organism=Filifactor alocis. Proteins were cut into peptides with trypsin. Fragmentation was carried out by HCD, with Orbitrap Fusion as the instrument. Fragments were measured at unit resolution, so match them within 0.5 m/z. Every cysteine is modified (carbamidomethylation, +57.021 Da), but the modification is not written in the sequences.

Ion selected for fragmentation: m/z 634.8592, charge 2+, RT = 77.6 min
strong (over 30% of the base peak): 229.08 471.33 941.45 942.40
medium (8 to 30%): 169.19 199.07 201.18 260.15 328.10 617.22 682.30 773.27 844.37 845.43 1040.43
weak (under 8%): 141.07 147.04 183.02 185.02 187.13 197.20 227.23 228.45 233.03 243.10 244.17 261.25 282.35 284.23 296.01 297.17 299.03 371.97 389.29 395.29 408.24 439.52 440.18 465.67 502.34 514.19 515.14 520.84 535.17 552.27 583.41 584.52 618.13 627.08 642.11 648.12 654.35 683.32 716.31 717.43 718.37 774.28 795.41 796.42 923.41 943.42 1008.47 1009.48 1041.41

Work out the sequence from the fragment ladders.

Precursor m/z 634.8592, charge 2+, neutral mass 1267.704 Da.

Stepping through the y ions from the C-terminus, beginning from water plus a proton (19.018):
y1 147.04: +128.02 = K/Q
y2 260.15: +113.11 = L/I
y3 389.29: +129.14 = E
y4 502.34: +113.05 = L/I
y5 617.22: +114.88 = D
y6 716.31: +99.09 = V
y7 773.27: +56.96 = G
y8 844.37: +71.10 = A
y9 941.45: +97.08 = P
y10 1040.43: +98.98 = V
Step from the last y ion to MH+: 228.28 = possibly D + L/I, or E + V, or M + P, or N + N

The b ions, taken from the N-terminus, build up from a proton (1.007):
b2 229.08: +228.07 = possibly D + L/I, or E + V, or M + P, or N + N
b3 328.10: +99.02 = V
b? 1009.48: +681.38 = a gap, left open
Going from the last b ion to the whole peptide (MH+ minus water): 241.22 = possibly K/Q + L/I

Reading, N- to C-terminus: [gap 228.07]VPAGVDLEL(K/Q) (unresolved stretches are given as masses). L stands for leucine or isoleucine, which have the same mass.

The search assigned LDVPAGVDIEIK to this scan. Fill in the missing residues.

Gap 228.07 -> LD (228.111)
Total: 1267.702 Da calculated, 1267.704 Da from the precursor.

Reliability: almost certain, 99%
Peak identities:
mz,ion
147.04,y1
201.18,a2
229.08,b2
243.10,y2-17
260.15,y2
328.10,b3
389.29,y3
471.33,y9^2
502.34,y4
535.17,b6-18
617.22,y5
618.13,y5 13C
716.31,y6
773.27,y7
774.28,y7 13C
844.37,y8
845.43,y8 13C
923.41,y9-18
941.45,y9
942.40,y9 13C
1009.48,b10
1040.43,y10
1041.41,y10 13C